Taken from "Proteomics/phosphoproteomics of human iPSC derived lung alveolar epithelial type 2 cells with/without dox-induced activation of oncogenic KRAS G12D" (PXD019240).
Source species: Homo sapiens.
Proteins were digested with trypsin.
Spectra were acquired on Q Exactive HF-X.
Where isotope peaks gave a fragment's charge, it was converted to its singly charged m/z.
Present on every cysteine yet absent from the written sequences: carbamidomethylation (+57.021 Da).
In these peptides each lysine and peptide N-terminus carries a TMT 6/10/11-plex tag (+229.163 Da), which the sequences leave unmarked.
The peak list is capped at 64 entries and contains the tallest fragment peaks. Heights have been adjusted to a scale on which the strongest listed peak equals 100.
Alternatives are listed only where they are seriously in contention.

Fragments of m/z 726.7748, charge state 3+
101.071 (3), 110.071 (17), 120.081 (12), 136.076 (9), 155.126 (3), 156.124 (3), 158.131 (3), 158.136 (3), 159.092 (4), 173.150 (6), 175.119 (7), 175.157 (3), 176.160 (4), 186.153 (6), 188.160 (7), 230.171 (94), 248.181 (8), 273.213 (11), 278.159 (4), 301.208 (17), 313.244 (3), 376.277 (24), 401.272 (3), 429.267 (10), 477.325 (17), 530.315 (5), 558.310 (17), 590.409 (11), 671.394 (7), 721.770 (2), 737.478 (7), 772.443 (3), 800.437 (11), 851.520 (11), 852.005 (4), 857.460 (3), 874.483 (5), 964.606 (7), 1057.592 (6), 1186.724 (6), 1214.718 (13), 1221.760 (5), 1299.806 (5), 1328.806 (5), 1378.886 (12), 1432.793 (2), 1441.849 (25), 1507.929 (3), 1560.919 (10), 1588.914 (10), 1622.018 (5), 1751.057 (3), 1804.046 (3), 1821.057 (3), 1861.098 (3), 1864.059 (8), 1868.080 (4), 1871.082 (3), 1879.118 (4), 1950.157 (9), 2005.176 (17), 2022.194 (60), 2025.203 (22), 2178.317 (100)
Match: AQELEGKLNFLTK
How sure: almost certain
Other candidates: none found
PTMs: only the fixed ones; Elemental formula: C91[13C]12H171N20[15N]3O27; Error: -0.1 ppm; Matched intensity: 63%; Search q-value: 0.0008; Protein: Apolipoprotein L2 (APOL2, Q9BQE5); Residues the ladder does not order: none
Peak annotations:
* 101.071 = immonium Q
* 120.081 = immonium F
* 230.171 = intact tag
* 273.213 = a1+
* 301.208 = b1+
* 376.277 = y1+
* 401.272 = a2+
* 429.267 = b2+
* 477.325 = y2+
* 530.315 = a3+
* 558.310 = b3+
* 590.409 = y3+
* 671.394 = b4+
* 737.478 = y4+
* 772.443 = a5+
* 800.437 = b5+
* 851.520 = y5+
* 857.460 = b6+
* 964.606 = y6+
* 1186.724 = a7+
* 1214.718 = b7+
* 1378.886 = y8+
* 1441.849 = b9+
* 1507.929 = y9+
* 1560.919 = a10+
* 1588.914 = b10+
* 1861.098 = y12-NH3+
* 2178.317 = p+